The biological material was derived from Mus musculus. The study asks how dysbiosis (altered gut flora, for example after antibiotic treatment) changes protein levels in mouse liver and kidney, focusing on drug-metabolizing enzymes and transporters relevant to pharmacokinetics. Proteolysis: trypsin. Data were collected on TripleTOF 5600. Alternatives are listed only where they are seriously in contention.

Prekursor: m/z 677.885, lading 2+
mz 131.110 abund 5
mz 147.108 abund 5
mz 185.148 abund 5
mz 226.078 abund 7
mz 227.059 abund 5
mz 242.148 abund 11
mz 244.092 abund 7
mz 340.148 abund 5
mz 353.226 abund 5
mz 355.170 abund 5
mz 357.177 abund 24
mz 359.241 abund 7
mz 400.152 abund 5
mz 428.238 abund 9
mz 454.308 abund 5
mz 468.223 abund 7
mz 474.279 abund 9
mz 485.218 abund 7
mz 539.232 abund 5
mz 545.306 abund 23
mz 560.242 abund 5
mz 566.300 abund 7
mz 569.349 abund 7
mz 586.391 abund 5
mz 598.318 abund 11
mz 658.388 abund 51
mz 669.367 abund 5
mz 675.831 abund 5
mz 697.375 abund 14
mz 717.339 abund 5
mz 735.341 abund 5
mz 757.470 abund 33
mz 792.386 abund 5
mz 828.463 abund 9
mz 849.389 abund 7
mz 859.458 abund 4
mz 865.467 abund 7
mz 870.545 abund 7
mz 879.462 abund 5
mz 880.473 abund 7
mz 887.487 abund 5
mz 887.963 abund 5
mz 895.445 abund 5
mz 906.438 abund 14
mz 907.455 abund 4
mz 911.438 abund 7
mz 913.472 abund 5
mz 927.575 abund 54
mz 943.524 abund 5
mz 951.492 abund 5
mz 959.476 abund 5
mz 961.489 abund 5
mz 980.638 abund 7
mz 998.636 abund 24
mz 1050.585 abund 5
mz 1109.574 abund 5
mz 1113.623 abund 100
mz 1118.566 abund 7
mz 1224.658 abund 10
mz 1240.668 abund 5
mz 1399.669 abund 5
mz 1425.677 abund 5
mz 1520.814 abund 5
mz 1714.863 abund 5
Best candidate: IQDAGLVLADALR
Posterior probability: 99%
Formula: C59H103N17O19; Calculated monoisotopic mass: 1353.7616 Da; Explained intensity: 55%; Backbone bonds with an ion: 8 of 12; Protein: Hydroxyacid-oxoacid transhydrogenase, mitochondrial (Adhfe1, Q8R0N6); Residues: 394-406; Species: Mus musculus; Measured neutral mass: 1353.755 Da; Residues whose order the peaks leave open: I1-Q2, A9-D10, A11-R13
Identified fragments:
| m/z | ion |
|---|---|
| 359.241 | y3+ |
| 545.306 | y5+ |
| 658.388 | y6+ |
| 757.470 | y7+ |
| 870.545 | y8+ |
| 927.575 | y9+ |
| 1113.623 | y11+ |
| 242.148 | b2+ |
| 357.177 | b3+ |
| 598.318 | b6+ |
| 697.375 | b7+ |
| 1224.658 | y12-NH3+ |
| 340.148 | b3-NH3+ |
| 669.367 | precursor-NH3++ |
| 244.092 | int(QD) |